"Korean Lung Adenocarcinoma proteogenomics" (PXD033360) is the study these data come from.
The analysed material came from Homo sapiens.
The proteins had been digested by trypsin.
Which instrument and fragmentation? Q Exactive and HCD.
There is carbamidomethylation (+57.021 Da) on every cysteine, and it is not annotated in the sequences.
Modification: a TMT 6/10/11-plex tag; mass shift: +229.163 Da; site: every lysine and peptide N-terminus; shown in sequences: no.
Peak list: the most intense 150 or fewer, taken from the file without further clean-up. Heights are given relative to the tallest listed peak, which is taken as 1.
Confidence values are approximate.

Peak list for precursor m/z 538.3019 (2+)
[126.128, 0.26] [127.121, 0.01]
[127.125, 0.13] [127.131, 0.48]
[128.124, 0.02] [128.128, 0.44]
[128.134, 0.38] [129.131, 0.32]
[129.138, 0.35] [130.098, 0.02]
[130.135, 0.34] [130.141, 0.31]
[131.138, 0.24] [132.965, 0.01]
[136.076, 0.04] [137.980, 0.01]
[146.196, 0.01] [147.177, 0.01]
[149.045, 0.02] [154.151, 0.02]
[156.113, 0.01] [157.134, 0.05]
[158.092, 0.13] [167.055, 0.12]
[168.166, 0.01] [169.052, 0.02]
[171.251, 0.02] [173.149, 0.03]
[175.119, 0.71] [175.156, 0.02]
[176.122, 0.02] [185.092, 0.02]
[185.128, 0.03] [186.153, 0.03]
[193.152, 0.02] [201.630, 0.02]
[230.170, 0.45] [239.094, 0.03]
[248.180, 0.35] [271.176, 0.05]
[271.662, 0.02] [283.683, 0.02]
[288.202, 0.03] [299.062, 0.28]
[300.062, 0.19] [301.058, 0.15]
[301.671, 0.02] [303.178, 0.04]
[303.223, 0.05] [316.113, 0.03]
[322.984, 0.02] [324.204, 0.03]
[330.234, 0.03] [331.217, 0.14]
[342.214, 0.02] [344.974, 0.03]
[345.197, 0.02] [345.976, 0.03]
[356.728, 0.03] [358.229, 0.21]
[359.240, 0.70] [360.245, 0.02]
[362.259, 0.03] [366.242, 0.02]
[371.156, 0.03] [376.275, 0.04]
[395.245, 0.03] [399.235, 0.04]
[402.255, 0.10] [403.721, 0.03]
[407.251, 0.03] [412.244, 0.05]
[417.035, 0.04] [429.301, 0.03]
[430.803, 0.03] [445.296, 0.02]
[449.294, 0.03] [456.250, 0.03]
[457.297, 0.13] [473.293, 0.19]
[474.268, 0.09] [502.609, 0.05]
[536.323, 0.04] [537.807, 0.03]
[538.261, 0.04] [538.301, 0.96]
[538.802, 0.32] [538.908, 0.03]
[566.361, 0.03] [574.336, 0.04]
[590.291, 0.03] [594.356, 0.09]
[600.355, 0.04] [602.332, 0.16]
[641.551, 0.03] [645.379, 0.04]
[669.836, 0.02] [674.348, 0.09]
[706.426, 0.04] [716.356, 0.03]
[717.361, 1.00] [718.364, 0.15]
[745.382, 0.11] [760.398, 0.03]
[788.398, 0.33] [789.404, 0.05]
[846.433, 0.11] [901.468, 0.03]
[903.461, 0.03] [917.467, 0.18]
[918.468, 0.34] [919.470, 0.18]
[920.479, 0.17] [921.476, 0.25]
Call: TAAEDAIR
Probability: 99%
Modifications: only the fixed ones
Precursor mass error: +1.9 ppm
Matched intensity: 68%
Bond coverage: 7 of 7
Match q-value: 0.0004
Neutral mass: 1074.589 Da
Peaks accounted for: 717.361 [b5] | 538.301 [precursor++] | 175.119 [y1] | 359.240 [y3] | 127.131 [reporter] | 230.170 [cleaved tag] | 128.128 [reporter] | 128.134 [reporter] | 129.138 [reporter] | 130.135 [reporter] | 788.398 [b6] | 129.131 [reporter] | 538.802 [precursor++ 13C] | 130.141 [reporter] | 126.128 [reporter] | 131.138 [reporter] | 473.293 [b3] | 602.332 [b4] | 718.364 [b5 13C] | 331.217 [b1] | 127.125 [reporter] | 158.092 [y1-NH3] | 745.382 [y7] | 402.255 [b2] | 474.268 [y4] | 674.348 [y6] | 271.176 [y2-NH3] | 789.404 [b6 13C] | 303.223 [a1] | 157.134 [int(AI-CO)] | 574.336 [a4] | 760.398 [a6] | 185.128 [int(AI)] | 456.250 [y4-H2O] | 316.113 [int(AED)] | 288.202 [y2] | 342.214 [y3-NH3] | 445.296 [a3] | 360.245 [y3 13C] | 128.124 [reporter] | 176.122 [y1 13C] | 127.121 [reporter]